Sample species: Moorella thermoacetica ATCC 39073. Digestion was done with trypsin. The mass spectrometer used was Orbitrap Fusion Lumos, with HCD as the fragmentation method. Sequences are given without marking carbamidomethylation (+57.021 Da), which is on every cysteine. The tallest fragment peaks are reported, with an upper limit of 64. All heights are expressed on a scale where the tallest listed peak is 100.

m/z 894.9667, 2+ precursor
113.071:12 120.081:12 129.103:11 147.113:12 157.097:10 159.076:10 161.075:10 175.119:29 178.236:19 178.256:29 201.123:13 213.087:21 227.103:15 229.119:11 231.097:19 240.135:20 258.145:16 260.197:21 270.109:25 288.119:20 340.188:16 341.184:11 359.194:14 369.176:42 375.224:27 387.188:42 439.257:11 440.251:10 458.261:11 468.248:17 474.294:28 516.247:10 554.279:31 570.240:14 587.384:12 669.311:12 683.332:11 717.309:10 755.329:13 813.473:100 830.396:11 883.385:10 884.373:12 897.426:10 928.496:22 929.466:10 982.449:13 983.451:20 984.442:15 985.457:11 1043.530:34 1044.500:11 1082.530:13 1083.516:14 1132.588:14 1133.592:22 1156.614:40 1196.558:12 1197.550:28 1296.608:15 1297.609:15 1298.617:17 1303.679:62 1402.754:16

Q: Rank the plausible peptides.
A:
1. VGTEVFLDDPEIVDLK, probability 0.99

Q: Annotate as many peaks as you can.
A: 120.081: Imm-F; 129.103: a(2); 147.113: y(1); 157.097: b(2); 159.076: internal GT; 201.123: internal EV-28; 213.087: internal DP; 227.103: internal PE; 229.119: internal EV; 231.097: internal TE; 240.135: b(3)-18; 258.145: b(3); 260.197: y(2); 270.109: internal GTE-18; 288.119: internal GTE; 340.188: internal PEI; 359.194: a(4); 369.176: b(4)-18; 375.224: y(3); 387.188: b(4); 439.257: internal PEIV; 468.248: b(5)-18; 474.294: y(4); 554.279: internal PEIVD; 813.473: y(7); 928.496: y(8); 1043.530: y(9); 1156.614: y(10); 1303.679: y(11); 1402.754: y(12)